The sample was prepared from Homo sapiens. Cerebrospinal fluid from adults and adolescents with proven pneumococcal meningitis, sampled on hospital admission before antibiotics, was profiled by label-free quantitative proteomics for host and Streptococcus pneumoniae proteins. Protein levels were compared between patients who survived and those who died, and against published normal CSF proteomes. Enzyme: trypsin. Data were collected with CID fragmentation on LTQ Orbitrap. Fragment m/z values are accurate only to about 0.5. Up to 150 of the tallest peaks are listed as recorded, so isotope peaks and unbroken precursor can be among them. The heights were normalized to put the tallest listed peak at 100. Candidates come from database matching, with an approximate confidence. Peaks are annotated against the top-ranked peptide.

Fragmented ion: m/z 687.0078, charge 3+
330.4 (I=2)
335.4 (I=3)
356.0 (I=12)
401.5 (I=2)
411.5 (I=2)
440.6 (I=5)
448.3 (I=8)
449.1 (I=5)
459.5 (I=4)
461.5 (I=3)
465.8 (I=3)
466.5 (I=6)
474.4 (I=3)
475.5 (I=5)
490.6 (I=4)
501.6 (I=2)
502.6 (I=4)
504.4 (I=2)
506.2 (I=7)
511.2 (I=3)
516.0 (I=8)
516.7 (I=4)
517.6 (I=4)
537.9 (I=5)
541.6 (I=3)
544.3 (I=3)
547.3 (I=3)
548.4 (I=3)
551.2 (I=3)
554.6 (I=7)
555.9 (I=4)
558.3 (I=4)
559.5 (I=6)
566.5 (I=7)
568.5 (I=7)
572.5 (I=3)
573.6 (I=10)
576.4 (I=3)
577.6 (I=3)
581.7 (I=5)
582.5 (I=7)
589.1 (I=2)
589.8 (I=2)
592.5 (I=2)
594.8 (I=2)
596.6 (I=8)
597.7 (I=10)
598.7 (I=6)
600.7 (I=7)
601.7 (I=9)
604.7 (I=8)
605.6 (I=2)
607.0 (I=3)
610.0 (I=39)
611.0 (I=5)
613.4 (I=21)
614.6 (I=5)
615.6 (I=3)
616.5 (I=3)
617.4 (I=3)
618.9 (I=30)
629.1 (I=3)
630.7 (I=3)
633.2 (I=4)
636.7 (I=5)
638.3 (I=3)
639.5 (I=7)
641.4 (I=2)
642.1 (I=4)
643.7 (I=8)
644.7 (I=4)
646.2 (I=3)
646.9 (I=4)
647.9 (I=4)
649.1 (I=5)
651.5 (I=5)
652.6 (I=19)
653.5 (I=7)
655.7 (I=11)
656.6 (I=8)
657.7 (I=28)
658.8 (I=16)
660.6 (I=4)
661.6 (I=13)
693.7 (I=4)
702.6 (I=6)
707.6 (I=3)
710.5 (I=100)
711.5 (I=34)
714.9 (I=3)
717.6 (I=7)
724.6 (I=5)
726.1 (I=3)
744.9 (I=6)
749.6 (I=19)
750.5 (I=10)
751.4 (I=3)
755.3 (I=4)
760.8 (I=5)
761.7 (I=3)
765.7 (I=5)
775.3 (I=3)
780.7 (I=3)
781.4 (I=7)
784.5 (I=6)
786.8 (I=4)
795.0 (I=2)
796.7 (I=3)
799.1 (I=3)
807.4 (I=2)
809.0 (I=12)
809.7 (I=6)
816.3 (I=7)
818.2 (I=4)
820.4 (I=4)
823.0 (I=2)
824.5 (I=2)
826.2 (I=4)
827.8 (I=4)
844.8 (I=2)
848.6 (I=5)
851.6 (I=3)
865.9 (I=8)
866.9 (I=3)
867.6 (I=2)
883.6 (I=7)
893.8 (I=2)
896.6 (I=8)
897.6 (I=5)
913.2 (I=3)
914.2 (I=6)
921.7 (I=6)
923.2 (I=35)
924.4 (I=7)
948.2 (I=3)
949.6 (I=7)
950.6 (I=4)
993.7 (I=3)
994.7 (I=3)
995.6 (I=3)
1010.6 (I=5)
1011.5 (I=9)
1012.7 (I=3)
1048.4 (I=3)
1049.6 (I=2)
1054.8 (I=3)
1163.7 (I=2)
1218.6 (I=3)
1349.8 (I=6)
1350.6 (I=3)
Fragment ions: 356.0 [y6^2], 610.0 [b11-18^2], 613.4 [y5], 614.6 [y5 isotope], 618.9 [b11^2], 710.5 [y6], 711.5 [y6 isotope], 809.0 [y14^2], 865.9 [y15^2], 923.2 [y16^2], 1349.8 [b12], 1350.6 [b12 isotope]
ID: TLDLGENQLETLPPDLLR with a sodium ion in place of a proton (+21.982 Da) (unlocalised) - good
Protein's organism: Homo sapiens | Neutral mass: 2058.002 Da